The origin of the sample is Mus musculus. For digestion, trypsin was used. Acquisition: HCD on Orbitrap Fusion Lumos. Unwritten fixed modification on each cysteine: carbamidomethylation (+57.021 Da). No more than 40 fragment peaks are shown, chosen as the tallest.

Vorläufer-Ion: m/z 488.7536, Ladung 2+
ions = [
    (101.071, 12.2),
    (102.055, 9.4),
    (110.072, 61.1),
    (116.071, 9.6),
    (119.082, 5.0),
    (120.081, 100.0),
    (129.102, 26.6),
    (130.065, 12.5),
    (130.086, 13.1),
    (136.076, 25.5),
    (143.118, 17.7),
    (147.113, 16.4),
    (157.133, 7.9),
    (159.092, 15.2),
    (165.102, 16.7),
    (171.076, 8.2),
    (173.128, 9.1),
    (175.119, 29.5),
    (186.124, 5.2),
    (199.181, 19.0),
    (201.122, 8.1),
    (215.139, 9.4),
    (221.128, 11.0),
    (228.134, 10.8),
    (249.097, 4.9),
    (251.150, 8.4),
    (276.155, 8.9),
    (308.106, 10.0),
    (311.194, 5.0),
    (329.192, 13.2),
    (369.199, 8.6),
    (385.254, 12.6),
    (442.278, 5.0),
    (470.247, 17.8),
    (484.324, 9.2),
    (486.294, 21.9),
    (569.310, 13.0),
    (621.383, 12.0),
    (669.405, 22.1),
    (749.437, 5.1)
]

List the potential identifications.
FCNLIGPR (confidence 99%)

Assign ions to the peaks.
120.081  F immonium
175.119  y1
308.106  b2
329.192  y3
442.278  y4
669.405  y6

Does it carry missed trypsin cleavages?
No.

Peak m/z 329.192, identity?
m/z 329.192: y3, the last 3 residues (GPR), charge 1+.